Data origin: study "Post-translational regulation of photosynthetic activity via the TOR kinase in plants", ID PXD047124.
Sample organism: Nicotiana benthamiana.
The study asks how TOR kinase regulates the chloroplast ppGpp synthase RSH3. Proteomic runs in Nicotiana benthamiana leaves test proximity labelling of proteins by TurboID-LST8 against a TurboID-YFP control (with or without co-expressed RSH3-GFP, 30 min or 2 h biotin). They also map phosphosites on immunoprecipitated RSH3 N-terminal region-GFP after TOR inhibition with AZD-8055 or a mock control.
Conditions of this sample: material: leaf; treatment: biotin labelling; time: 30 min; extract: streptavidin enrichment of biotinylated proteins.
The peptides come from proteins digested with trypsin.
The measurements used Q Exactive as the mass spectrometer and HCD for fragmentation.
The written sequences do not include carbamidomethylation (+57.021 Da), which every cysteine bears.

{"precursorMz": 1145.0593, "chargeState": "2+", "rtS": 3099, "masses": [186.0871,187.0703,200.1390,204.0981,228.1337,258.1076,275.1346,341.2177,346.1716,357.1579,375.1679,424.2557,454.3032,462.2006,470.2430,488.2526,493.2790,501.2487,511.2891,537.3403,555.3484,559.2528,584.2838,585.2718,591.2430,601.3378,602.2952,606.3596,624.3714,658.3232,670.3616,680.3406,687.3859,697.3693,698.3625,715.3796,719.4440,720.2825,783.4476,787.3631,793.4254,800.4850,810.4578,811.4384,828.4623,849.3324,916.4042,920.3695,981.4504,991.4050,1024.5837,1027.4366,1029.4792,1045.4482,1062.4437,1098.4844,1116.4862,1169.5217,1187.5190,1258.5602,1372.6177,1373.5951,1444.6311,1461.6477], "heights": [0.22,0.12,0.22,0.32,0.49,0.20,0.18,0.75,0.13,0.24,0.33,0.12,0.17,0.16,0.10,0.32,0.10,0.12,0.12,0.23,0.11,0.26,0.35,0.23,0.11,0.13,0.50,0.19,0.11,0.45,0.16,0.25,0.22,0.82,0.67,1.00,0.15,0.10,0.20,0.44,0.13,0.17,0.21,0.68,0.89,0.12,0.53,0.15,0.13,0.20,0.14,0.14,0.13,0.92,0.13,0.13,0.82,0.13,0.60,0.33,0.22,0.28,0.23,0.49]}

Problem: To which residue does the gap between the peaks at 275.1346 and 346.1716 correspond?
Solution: Difference 71.0370, in line with alanine (A) (residue mass 71.0371).

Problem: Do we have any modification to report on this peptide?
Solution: Yes, as follows: oxidation on M12.

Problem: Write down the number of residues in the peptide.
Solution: A total of 21 residues.

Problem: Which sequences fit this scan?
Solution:
1. NLICTLLPVSQM[Oxidation]VEEEAAANA | very high, 99%

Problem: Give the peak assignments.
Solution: y2 (204.10) | y3 (275.13) | y4 (346.17) | y14 (1461.65) | b2 (228.13) | b3 (341.22) | b4 (501.25) | b5 (602.30) | b6 (715.38) | b7 (828.46) | b9 (1024.58) | y2-H2O (186.09) | y2-NH3 (187.07) | y3-NH3 (258.11) | y14-NH3 (1444.63) | b5-H2O (584.28) | b5-NH3 (585.27) | b6-H2O (697.37) | b7-H2O (810.46) | b7-NH3 (811.44) | a2 (200.14) | a6 (687.39) | internal ICT-H2O (357.16) | internal ICT (375.17) | internal VSQM[Oxidation] (462.20) | internal LICT (488.25) | internal PVSQM[Oxidation] (559.25) | internal PVSQM[Oxidation]V (658.32)